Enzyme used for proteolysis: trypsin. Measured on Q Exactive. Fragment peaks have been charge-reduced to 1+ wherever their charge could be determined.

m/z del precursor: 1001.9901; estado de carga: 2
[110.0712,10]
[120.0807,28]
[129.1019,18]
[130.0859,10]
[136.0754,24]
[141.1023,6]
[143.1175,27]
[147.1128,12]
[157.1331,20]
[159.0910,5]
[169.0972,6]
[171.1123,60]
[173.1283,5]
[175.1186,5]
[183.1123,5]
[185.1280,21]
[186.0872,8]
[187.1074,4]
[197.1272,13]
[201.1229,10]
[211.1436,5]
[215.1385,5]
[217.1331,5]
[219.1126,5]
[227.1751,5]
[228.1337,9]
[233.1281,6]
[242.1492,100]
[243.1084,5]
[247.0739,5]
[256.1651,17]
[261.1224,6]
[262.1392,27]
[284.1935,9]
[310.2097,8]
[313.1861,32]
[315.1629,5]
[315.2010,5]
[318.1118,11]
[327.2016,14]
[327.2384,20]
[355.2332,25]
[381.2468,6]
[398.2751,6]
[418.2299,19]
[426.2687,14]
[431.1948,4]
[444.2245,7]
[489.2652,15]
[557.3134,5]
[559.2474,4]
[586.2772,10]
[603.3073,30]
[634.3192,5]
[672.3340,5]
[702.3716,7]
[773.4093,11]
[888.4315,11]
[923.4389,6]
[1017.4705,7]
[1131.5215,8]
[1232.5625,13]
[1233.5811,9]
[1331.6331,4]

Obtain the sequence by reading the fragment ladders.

With a charge of 2+, the precursor at m/z 1001.9901 amounts to 2001.966 Da as a neutral molecule.

In the y series, reading runs from the C-terminus and begins at water plus a proton (19.018):
y1 147.1128: +128.0950 = K
y2 262.1392: +115.0264 = D
y 418.2299: +156.0907 = a gap that may be R, or G + V (this step gives no order)
y 489.2652: +71.0353 = A
y 603.3073: +114.0421 = N
y 702.3716: +99.0643 = V
y 773.4093: +71.0377 = A
y 888.4315: +115.0222 = D
y 1017.4705: +129.0390 = E
y 1131.5215: +114.0510 = N
y 1232.5625: +101.0410 = T
y 1331.6331: +99.0706 = V
From the last y ion to the whole peptide (MH+): 671.34 = residues not identified by this step

b series, reading in from the N-terminus, initial value a proton (1.007):
b2 171.1123: +170.1050 = a gap that may be A + V, or G + L/I (this step gives no order)
b3 242.1492: +71.0369 = A
b4 355.2332: +113.0840 = L/I
b5 426.2687: +71.0355 = A
b6 557.3134: +131.0447 = M
b7 672.3340: +115.0206 = D

Putting the steps together: [170.1050]ALAMDVTNEDAVNA[156.0907]DK. This is not a full sequence. L = Leu or Ile.

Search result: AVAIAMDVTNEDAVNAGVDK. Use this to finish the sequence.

AV weighs 170.106, for the gap of 170.1050.
GV weighs 156.090, for the gap of 156.0907.
Calculated mass 2001.968 Da; observed 2001.966 Da.

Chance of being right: 99%
Assignments: {"242.1492": "b3", "171.1123": "b2", "603.3073": "y6", "143.1175": "a2", "262.1392": "y2", "355.2332": "b4", "185.1280": "int(AI)", "157.1331": "int(AI-CO)", "327.2384": "a4", "418.2299": "y4", "129.1019": "y1-H2O", "256.1651": "int(AIA)", "489.2652": "y5", "426.2687": "b5", "1232.5625": "y12", "147.1128": "y1", "318.1118": "int(AMD)", "773.4093": "y8", "888.4315": "y9", "201.1229": "int(VT)", "586.2772": "y6-NH3", "130.0859": "y1-NH3", "284.1935": "int(VAI)", "228.1337": "int(AGV)", "186.0872": "int(NA)", "1131.5215": "y11", "1017.4705": "y10", "702.3716": "y7", "398.2751": "a5", "315.1629": "int(VTN)", "243.1084": "int(NAG)", "173.1283": "int(VT-CO)", "672.3340": "b7", "183.1123": "int(VT-H2O)", "247.0739": "int(MD)", "557.3134": "b6", "431.1948": "int(IAMD)", "1331.6331": "y13"}